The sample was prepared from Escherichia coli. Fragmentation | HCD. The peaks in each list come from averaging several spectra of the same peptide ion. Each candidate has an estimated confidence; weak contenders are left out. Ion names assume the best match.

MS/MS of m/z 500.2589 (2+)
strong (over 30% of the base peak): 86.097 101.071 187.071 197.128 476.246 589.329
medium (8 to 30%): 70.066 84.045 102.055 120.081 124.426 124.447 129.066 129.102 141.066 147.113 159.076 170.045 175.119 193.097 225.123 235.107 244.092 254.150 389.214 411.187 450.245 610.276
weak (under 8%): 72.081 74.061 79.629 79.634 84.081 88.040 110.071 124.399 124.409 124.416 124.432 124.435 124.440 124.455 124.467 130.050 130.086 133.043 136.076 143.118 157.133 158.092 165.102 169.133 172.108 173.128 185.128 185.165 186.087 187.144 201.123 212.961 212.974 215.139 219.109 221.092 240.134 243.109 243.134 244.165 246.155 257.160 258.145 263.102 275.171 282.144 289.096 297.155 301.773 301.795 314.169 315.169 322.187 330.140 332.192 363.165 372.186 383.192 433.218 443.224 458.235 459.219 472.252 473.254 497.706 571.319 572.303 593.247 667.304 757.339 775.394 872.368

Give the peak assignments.
147.113 (y(1)) | 275.171 (y(2)) | 332.192 (y(3)) | 389.214 (y(4)) | 476.246 (y(5)) | 589.329 (y(6)) | 775.394 (y(8)) | 225.123 (b(2)) | 282.144 (b(3)) | 411.187 (b(4)) | 129.102 (y(1)-H2O) | 130.086 (y(1)-NH3) | 257.160 (y(2)-H2O) | 258.145 (y(2)-NH3) | 315.169 (y(3)-NH3) | 372.186 (y(4)-NH3) | 458.235 (y(5)-H2O) | 459.219 (y(5)-NH3) | 571.319 (y(6)-H2O) | 572.303 (y(6)-NH3) | 84.045 (a(1)) | 197.128 (a(2)) | 254.150 (a(3)) | 383.192 (a(4)) | 243.109 (internal GGQ) | 330.140 (internal SGGQ) | 84.081 (imm. K-NH3) | 86.097 (imm. L/I) | 101.071 (imm. Q) | 102.055 (imm. E)

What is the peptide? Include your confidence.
{"Q(-17.03)IGELSGGQK": "99%"}